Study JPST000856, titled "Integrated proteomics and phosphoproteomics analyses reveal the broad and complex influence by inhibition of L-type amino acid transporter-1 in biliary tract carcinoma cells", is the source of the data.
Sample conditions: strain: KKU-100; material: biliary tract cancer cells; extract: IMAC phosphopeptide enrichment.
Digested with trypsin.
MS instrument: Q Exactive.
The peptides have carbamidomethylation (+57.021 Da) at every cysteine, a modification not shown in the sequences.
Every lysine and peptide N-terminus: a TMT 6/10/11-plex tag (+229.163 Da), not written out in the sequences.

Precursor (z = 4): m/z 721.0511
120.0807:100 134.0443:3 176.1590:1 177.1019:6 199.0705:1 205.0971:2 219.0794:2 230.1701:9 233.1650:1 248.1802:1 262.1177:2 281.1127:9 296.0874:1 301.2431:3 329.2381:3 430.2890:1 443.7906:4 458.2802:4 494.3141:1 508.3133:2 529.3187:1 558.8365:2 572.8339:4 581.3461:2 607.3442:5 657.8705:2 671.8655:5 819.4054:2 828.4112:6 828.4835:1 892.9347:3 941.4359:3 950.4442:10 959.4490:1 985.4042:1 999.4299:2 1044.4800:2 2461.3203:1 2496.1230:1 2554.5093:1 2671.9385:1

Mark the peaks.
ion	m/z
imm(F)	120.0807
y1	134.0443
int(GF-CO)	177.1019
int(GF)	205.0971
whole tag	230.1701
int(GFG)	262.1177
y2	281.1127
a1	301.2431
b1	329.2381
a2	430.2890
b4^2+	443.7906
b2	458.2802
b5^2+	508.3133
b3	529.3187
b6^2+	572.8339
b7-H3PO4^2+	607.3442
b8-H3PO4^2+	671.8655
b13-H3PO4^2+	999.4299

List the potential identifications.
VEAKEES(+79.97)EES(+79.97)DEDMGFGLFD
Confidence: 99%

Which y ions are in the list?
y1 and y2.

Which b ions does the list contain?
b1, b2, b3, b4, b5 and b6.

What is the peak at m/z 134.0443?
m/z 134.0443: y1, the last residue (D), charge 1+.